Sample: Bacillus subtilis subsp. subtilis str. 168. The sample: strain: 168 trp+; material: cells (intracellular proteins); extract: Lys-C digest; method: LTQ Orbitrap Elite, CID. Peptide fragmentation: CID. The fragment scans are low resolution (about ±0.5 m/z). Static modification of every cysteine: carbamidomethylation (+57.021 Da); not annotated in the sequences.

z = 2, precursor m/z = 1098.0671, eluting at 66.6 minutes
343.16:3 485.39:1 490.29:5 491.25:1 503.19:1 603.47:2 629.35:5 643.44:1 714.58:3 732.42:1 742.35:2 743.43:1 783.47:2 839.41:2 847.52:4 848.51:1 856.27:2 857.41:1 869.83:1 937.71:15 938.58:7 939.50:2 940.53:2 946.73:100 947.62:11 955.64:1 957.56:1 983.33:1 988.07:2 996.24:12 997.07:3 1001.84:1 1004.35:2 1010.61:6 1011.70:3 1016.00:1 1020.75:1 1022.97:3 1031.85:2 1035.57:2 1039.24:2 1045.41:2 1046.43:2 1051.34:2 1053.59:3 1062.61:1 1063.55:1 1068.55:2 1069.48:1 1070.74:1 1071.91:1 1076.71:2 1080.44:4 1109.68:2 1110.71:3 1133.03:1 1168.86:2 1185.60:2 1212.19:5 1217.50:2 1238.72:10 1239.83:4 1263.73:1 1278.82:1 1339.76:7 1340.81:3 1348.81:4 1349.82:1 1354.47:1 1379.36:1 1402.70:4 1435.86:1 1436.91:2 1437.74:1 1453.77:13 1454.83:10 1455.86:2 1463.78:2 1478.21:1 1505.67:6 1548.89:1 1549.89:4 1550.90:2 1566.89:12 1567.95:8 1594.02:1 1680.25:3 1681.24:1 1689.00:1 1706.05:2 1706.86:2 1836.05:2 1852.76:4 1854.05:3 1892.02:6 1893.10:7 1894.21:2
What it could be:
- GFVPDILNTEVYDEIFPVK (99%)
Elemental formula: C104H155N21O31 | Monoisotopic mass: 2194.1198 Da | Matched intensity: 64% | Protein match: Cysteine synthase (cysK, P37887) | Position in protein: 227-245 | Protein's organism: Bacillus subtilis | Termini: one end was not made by the enzyme
Annotation: {"343.16": "y3", "490.29": "y4", "491.25": "y4 M+1", "629.35": "b6", "742.35": "b7", "743.43": "b7 M+1", "847.52": "y7", "848.51": "y7 M+1", "937.71": "y16-H2O++", "946.73": "y16++", "996.24": "y17++", "1010.61": "y8", "1011.70": "y8 M+1", "1109.68": "y9", "1238.72": "y10", "1239.83": "y10 M+1", "1339.76": "y11", "1340.81": "y11 M+1", "1348.81": "b12", "1349.82": "b12 M+1", "1453.77": "y12", "1454.83": "y12 M+1", "1549.89": "y13-NH3", "1550.90": "y13-NH3 M+1", "1566.89": "y13", "1567.95": "y13 M+1", "1836.05": "b16-NH3", "1892.02": "y16", "1893.10": "y16 M+1"}